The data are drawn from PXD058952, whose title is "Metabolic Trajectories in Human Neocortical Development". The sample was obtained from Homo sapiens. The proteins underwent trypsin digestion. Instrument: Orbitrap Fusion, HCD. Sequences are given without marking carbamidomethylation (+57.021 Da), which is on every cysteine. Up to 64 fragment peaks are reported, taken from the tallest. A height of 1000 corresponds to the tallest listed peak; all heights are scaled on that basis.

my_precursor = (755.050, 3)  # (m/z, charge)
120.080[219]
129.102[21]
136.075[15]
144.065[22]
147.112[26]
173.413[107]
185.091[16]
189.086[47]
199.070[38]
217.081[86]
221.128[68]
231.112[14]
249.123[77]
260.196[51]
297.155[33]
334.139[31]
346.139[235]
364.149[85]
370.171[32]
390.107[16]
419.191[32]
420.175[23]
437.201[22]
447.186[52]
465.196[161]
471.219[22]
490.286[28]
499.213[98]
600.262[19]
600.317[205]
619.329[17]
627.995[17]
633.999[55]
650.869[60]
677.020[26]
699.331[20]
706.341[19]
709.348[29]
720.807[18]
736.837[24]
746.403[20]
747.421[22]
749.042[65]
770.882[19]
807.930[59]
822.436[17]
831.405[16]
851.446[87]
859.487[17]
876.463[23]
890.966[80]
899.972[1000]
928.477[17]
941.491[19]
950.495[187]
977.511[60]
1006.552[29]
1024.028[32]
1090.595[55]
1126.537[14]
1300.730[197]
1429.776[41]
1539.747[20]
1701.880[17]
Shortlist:
1. DTFTPSGQEPILTEKETELK	99%
Molecular formula: C99H159N23O37; Theoretical neutral mass: 2262.1267 Da; Intensity explained: 80%; Bonds covered: 15 of 19; Organism: Homo sapiens; Observed mass: 2262.128 Da
Fragment annotation: 120.08 = immonium F | 129.10 = y_1-H2O | 147.11 = y_1 | 185.09 = PS internal | 189.09 = a_2 | 199.07 = b_2-H2O | 217.08 = b_2 | 221.13 = TF-CO internal | 231.11 = TF-H2O internal | 249.12 = TF internal | 260.20 = y_2 | 346.14 = b_3-H2O | 364.15 = b_3 | 370.17 = PSGQ internal | 437.20 = a_4 | 447.19 = b_4-H2O | 465.20 = b_4 | 490.29 = y_4 | 499.21 = PSGQE internal | 619.33 = y_5 | 634.00 = y_17+++ | 650.87 = y_11++ | 747.42 = y_6 | 749.04 = precursor-H2O+++ | 807.93 = y_14++ | 851.45 = y_15++ | 876.46 = y_7 | 890.97 = y_16-H2O++ | 899.97 = y_16++ | 941.49 = y_17-H2O++ | 950.50 = y_17++ | 977.51 = y_8 | 1024.03 = y_18++ | 1090.60 = y_9 | 1300.73 = y_11 | 1429.78 = y_12 | 1701.88 = y_15